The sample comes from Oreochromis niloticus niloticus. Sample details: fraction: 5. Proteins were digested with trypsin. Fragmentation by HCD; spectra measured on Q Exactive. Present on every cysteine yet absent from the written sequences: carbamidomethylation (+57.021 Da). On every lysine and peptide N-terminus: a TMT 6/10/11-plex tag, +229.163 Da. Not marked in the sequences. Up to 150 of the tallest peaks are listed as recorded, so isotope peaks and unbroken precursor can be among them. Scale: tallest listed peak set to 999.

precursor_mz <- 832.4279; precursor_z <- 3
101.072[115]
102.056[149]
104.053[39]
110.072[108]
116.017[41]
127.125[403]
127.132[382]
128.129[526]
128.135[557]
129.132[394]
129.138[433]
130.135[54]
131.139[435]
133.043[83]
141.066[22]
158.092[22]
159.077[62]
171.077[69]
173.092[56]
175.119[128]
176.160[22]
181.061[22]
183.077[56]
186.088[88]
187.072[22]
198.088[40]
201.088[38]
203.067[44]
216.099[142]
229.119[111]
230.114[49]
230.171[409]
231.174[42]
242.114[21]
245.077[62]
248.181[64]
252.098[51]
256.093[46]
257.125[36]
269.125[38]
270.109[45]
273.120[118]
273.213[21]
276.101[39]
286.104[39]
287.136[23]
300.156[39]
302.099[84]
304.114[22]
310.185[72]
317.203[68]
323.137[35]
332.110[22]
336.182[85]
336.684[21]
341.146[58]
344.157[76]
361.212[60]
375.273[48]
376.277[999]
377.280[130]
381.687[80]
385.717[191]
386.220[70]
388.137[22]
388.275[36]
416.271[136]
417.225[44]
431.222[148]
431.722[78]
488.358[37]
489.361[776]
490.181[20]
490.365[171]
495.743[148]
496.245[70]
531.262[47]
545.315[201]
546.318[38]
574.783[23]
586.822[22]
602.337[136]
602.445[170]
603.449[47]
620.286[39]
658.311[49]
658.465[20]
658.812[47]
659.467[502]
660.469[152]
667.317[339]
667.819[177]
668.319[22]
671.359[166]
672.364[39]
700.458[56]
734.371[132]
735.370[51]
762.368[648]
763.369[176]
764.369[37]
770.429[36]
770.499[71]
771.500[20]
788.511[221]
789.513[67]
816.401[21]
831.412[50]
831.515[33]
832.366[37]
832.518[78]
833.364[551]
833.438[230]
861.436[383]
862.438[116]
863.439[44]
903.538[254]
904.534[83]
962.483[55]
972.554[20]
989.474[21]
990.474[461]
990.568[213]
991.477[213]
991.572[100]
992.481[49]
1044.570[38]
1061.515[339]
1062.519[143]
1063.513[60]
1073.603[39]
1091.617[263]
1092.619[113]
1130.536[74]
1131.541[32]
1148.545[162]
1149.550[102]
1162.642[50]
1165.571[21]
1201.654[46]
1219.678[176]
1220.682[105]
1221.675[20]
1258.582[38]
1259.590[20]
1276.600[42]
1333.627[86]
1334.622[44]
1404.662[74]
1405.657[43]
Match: SVEGCVEASQGATSDEGLLK
Confidence: 99%
Chemical formula: C98[13C]8H177N25[15N]2O39S | Theoretical neutral mass: 2494.2627 Da | Error: -0.3 ppm | Intensity explained: 78% | Cleavages seen: 19 of 19 | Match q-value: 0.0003 | Protein: Talin 1 (TLN1, I3K0F0) | Protein's organism: Oreochromis niloticus
Peaks accounted for: imm. Q at 101.072, imm. E at 102.056, reporter ion at 127.125, reporter ion at 127.132, reporter ion at 128.129, reporter ion at 128.135, reporter ion at 129.132, reporter ion at 129.138, reporter ion at 130.135, reporter ion at 131.139, imm. C(cam) at 133.043, internal AS-H2O at 141.066, internal QG-CO at 158.092, internal AS at 159.077, internal AT at 173.092, internal EA-H2O at 183.077, internal QG at 186.088, internal EG at 187.072, internal SQ-H2O at 198.088, internal EA at 201.088, internal SD at 203.067, internal SQ at 216.099, internal VE at 229.119, internal GAT at 230.114, cleaved tag at 230.171, cleaved tag isotope at 231.174, internal DE at 245.077, internal QGA at 257.125, internal ASQ-H2O at 269.125, internal SQG at 273.120, internal TSD-H2O at 286.104, internal ASQ at 287.136, internal VEA at 300.156, internal DEG at 302.099, internal TSD at 304.114, b1 at 317.203, internal SDE at 332.110, internal ASQG at 344.157, y1 at 376.277, y1 isotope at 377.280, a2 at 388.275, b2 at 416.271, y2 at 489.361, y2 isotope at 490.365, b3 at 545.315, b3 isotope at 546.318, b4 at 602.337, y3 at 602.445, y3 isotope at 603.449, y4 at 659.467, y4 isotope at 660.469, a5 at 734.371, a5 isotope at 735.370, b5 at 762.368, b5 isotope at 763.369, b5 2nd isotope at 764.369, y5-H2O at 770.499, y5-H2O isotope at 771.500, y5 at 788.511, y5 isotope at 789.513, a6 at 833.438, b6 at 861.436, b6 isotope at 862.438, b6 2nd isotope at 863.439, y6 at 903.538, y6 isotope at 904.534, a7 at 962.483, y7-H2O at 972.554, b7 at 990.474, y7 at 990.568, b7 isotope at 991.477, y7 isotope at 991.572, b7 2nd isotope at 992.481, b8 at 1061.515, b8 isotope at 1062.519, b8 2nd isotope at 1063.513, y8-H2O at 1073.603, y8 at 1091.617, y8 isotope at 1092.619, b9-H2O at 1130.536, b9-H2O isotope at 1131.541, b9 at 1148.545, b9 isotope at 1149.550, y10 at 1219.678, y10 isotope at 1220.682, y10 2nd isotope at 1221.675, b10 at 1276.600, b11 at 1333.627, b11 isotope at 1334.622, b12 at 1404.662, b12 isotope at 1405.657